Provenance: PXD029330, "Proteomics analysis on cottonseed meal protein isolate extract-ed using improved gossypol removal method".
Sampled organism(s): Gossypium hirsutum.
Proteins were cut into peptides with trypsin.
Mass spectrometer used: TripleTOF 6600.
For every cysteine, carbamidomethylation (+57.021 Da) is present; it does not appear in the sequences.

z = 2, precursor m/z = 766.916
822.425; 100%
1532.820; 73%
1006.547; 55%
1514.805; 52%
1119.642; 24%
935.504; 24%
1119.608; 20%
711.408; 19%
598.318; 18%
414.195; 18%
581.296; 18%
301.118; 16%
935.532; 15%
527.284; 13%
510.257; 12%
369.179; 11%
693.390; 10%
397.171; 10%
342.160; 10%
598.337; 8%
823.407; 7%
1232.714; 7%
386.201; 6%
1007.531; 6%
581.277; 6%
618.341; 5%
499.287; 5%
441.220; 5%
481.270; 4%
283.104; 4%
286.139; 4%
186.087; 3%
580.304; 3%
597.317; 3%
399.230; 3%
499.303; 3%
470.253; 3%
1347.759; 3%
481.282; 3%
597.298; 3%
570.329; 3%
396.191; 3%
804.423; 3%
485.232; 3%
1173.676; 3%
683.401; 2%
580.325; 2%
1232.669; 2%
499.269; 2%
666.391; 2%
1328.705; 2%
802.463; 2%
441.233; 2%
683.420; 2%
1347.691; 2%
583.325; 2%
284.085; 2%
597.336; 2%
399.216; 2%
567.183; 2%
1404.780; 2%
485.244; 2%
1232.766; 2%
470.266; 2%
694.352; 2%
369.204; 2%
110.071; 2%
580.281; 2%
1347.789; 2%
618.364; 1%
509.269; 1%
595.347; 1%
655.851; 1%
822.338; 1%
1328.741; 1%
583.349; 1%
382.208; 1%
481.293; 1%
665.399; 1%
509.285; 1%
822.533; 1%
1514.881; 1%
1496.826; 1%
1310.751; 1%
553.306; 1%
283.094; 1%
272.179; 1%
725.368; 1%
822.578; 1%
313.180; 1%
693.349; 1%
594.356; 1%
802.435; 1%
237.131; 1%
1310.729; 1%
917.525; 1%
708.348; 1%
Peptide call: QGDIIALPQGVVHW
Conf.: 99%
Mods: none | Formula: C71H109N19O19 | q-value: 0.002 | Precursor neutral mass: 1531.817 Da
Peak labels: 822.425 y7 | 1532.820 prec | 1006.547 y9 | 1119.642 y10 | 935.504 y8 | 711.408 b7 | 598.318 b6 | 414.195 b4 | 581.296 b6-NH3 | 301.118 b3 | 527.284 b5 | 510.257 b5-NH3 | 693.390 b7-H2O | 397.171 b4-NH3 | 342.160 y2 | 1232.714 y11 | 386.201 a4 | 618.341 internal PQGVVH | 499.287 a5 | 441.220 y3 | 283.104 b3-H2O | 286.139 internal GDI | 186.087 b2 | 580.304 b6-H2O | 597.317 y5 | 1347.759 y12 | 570.329 a6 | 396.191 b4-H2O | 1173.676 b12-H2O | 284.085 b3-NH3 | 1404.780 y13 | 110.071 immonium H | 509.269 b5-H2O | 1328.741 b13 | 382.208 internal PQGV | 725.368 y6 | 1310.729 b13-H2O | 708.348 y6-NH3